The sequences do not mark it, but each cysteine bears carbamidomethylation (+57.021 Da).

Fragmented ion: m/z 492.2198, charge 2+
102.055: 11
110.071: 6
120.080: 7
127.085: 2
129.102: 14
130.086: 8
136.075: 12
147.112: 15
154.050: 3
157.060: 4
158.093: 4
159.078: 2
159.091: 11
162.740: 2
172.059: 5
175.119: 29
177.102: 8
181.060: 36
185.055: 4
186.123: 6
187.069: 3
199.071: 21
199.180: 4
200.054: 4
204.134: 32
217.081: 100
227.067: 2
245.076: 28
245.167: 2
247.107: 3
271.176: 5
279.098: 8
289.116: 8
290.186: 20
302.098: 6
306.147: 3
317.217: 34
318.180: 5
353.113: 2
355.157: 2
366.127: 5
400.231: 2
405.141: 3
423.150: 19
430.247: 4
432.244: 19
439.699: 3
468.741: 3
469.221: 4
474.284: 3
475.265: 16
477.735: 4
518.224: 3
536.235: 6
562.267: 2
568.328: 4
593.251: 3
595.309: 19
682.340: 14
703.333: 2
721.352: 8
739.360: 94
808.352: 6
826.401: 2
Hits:
- DEGSYDLGK (confident, 99%)
Molecular formula: C41H62N10O18 | Monoisotopic mass: 982.4244 Da | Explained intensity: 63% | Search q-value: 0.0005 | Measured neutral mass: 982.425 Da
Fragment ions:
ion	m/z
a2	217.081
y7	739.360
y3	317.217
y2	204.134
b2	245.076
y5	595.309
y4	432.244
GSYD internal	423.150
y1	147.112
y1-H2O	129.102
y6	682.340
immonium Y	136.075
immonium E	102.055
YD internal	279.098
y7-H2O	721.352
y1-NH3	130.086
y2-H2O	186.123
b3	302.098
SYD internal	366.127
EG internal	187.069
EG-CO internal	159.078
b2-H2O	227.067

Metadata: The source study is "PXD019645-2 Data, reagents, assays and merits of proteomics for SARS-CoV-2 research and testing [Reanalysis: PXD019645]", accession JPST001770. Digestion protease: trypsin. What were the spectra measured on? Orbitrap Fusion Lumos.